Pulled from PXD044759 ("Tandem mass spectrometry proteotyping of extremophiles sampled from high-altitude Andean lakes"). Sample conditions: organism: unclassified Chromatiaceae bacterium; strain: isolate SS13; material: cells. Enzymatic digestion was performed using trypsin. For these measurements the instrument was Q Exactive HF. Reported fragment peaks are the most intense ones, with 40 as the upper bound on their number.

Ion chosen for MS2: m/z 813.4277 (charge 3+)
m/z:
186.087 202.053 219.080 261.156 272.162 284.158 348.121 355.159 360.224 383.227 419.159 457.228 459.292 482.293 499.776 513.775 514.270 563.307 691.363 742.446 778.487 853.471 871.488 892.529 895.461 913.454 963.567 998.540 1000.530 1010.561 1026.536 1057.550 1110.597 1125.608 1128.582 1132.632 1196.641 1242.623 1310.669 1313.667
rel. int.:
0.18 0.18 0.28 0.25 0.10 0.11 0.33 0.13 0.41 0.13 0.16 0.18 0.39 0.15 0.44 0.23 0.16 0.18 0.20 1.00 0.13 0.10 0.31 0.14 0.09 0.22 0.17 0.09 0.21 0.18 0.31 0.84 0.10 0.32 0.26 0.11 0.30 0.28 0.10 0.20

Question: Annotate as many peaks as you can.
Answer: internal AN at 186.087, b2+ at 219.080, y2+ at 261.156, internal PSV at 284.158, b3+ at 348.121, b4-CH4SO+ at 355.159, y3+ at 360.224, internal PSVV at 383.227, b4+ at 419.159, b8++ at 457.228, y4+ at 459.292, internal PSVVV at 482.293, b9++ at 513.775, b10++ at 563.307, b13++ at 691.363, y7+ at 742.446, y8-H2O+ at 853.471, y8+ at 871.488, b8+ at 913.454, a9+ at 998.540, y9+ at 1000.530, y19++ at 1010.561, b9+ at 1026.536, y10+ at 1057.550, y21++ at 1110.597, b10+ at 1125.608, y11+ at 1128.582, b11+ at 1196.641, y12+ at 1242.623, y13+ at 1313.667

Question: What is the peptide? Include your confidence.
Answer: AM(+15.99)EAPLRQIVANAGEEPSVVVNK
How sure: confident, 99%
Other candidates: none in contention

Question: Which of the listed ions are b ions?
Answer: b2, b3, b4, b8, b9, b10, b11 and b13.

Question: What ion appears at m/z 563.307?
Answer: The m/z 563.307 peak is b10++, meaning the first 10 residues (AMEAPLRQIV), charge 2+.